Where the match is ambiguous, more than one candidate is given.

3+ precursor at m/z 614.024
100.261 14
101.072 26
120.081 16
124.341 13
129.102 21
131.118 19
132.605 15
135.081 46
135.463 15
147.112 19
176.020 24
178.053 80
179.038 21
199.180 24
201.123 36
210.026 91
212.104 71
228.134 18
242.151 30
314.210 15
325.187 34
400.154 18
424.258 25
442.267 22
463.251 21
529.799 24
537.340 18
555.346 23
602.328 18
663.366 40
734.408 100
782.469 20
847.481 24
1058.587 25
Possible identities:
1) IQTVLINPNIATVQTSK 99%
Molecular formula: C81H142N22O26; Monoisotopic mass: 1839.0466 Da; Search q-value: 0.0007; Measured neutral mass: 1839.050 Da; Order not shown by the fragments: I1-Q2, T3-V4, I6-N7, P8-N9, T12-V13, Q14-S16
Marked peaks: 147.112 (y1); 463.251 (y4); 663.366 (y6); 734.408 (y7); 847.481 (y8); 1058.587 (y10); 529.799 (y10²⁺); 242.151 (b2); 442.267 (b4); 555.346 (b5); 782.469 (b7); 129.102 (y1-H2O); 325.187 (b3-H2O); 424.258 (b4-H2O); 537.340 (b5-H2O); 201.123 (internal-TV); 212.104 (internal-NP); 228.134 (internal-IN); 314.210 (internal-TVL); 101.072 (Imm-Q)

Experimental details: The digest was prepared with trypsin. Acquisition details: instrument Q Exactive, fragmentation HCD.